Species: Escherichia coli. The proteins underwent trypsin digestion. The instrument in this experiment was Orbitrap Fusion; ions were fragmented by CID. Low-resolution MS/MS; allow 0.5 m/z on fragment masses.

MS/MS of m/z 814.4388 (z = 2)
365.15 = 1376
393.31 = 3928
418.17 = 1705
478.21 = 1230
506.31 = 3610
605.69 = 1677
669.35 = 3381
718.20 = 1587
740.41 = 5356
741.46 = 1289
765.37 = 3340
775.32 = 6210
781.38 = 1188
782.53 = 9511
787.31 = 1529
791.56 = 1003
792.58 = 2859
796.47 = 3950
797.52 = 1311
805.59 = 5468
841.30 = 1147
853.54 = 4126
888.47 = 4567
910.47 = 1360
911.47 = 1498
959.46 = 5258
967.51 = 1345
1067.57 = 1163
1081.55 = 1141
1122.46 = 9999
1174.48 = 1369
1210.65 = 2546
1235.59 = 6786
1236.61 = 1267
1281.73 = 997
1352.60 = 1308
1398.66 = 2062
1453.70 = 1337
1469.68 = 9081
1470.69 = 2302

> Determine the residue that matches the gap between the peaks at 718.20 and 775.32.
For a gap of 57.12, the match is glycine (G), with residue mass 57.02.

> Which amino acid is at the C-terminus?
Arginine, written R.

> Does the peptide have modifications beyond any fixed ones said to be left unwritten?
Yes, list a TMT 6/10/11-plex tag on the N-terminus.

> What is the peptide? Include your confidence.
- [TMT6plex]-YIYALGGNEAATR (99%)

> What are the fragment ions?
| m/z | ion |
|---|---|
| 365.15 | a(1) |
| 393.31 | b(1) |
| 418.17 | y(4) |
| 478.21 | a(2) |
| 506.31 | b(2) |
| 669.35 | b(3) |
| 718.20 | y(7) |
| 740.41 | b(4) |
| 741.46 | b(4) iso1 |
| 775.32 | y(8) |
| 805.59 | parent-H2O(2+) |
| 853.54 | b(5) |
| 888.47 | y(9) |
| 910.47 | b(6) |
| 959.46 | y(10) |
| 967.51 | b(7) |
| 1081.55 | b(8) |
| 1122.46 | y(11) |
| 1210.65 | b(9) |
| 1235.59 | y(12) |
| 1236.61 | y(12) iso1 |
| 1281.73 | b(10) |
| 1352.60 | b(11) |
| 1453.70 | b(12) |

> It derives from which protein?
Ribose import permease protein RbsC (rbsC, P0AGI3), residues 198 to 210.

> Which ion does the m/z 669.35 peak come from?
At m/z 669.35 the ion is b(3), which denotes the first 3 residues (YIY), charge 1+.